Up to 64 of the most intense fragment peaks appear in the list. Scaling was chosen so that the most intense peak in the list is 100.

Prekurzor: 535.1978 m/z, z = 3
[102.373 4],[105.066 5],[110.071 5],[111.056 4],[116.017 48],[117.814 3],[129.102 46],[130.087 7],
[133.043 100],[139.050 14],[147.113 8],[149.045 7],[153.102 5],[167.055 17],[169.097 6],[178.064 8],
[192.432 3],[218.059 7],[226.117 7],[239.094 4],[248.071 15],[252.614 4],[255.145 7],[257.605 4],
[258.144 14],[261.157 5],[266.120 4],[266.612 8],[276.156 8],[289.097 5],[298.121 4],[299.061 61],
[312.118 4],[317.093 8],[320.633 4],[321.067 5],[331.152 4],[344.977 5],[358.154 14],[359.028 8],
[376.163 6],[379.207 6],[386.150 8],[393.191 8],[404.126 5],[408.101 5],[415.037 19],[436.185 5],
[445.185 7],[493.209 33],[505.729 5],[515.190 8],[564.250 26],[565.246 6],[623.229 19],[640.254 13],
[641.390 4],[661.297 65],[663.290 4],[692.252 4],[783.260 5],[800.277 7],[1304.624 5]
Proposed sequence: KSC(+57.02)C(+57.02)SC(+57.02)C(+57.02)PAGC(+57.02)EK
P(correct): 99%
Calculated monoisotopic mass: 1602.5717 Da; Precursor error: -0.1 ppm; Explained intensity: 52%; Bond coverage: 9 of 12; From protein: Metallothionein-3 (Mt3, P28184); Position in protein: 32-44; Species: Mus musculus; Residues whose order the peaks leave open: K1-C3, C4-S5
Identified fragments:
[102.373 4] n/a,[105.066 5] n/a,[110.071 5] n/a,[111.056 4] n/a,[116.017 48] n/a,[117.814 3] n/a,[129.102 46] y1-H2O+,[130.087 7] y1-NH3+,
[133.043 100] Imm-C(cam),[139.050 14] n/a,[147.113 8] y1+,[149.045 7] n/a,[153.102 5] n/a,[167.055 17] n/a,[169.097 6] n/a,[178.064 8] n/a,
[192.432 3] n/a,[218.059 7] n/a,[226.117 7] int. PAG,[239.094 4] n/a,[248.071 15] n/a,[252.614 4] n/a,[255.145 7] n/a,[257.605 4] n/a,
[258.144 14] y2-H2O+,[261.157 5] n/a,[266.120 4] n/a,[266.612 8] n/a,[276.156 8] y2+,[289.097 5] int. AGC(+57.02),[298.121 4] n/a,[299.061 61] n/a,
[312.118 4] b5++,[317.093 8] n/a,[320.633 4] n/a,[321.067 5] n/a,[331.152 4] y6++,[344.977 5] n/a,[358.154 14] b3-H2O+,[359.028 8] n/a,
[376.163 6] b3+,[379.207 6] n/a,[386.150 8] int. C(+57.02)PAG,[393.191 8] n/a,[404.126 5] n/a,[408.101 5] int. SC(+57.02)C(+57.02),[415.037 19] n/a,[436.185 5] y3+,
[445.185 7] n/a,[493.209 33] y4+,[505.729 5] n/a,[515.190 8] int. PAGC(+57.02)E,[564.250 26] y5+,[565.246 6] n/a,[623.229 19] b5+,[640.254 13] n/a,
[641.390 4] n/a,[661.297 65] y6+,[663.290 4] n/a,[692.252 4] n/a,[783.260 5] b6+,[800.277 7] n/a,[1304.624 5] n/a

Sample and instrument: The sample originates from Mus musculus. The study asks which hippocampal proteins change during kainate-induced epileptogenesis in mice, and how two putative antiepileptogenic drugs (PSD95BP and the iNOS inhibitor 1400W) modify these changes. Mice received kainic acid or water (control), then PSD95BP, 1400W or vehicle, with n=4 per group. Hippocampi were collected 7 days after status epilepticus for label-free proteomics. Sample details: strain: C57BL/6J; material: hippocampus; time: 7 days after status epilepticus induction. Protease for the digest: trypsin. The data come from Q Exactive.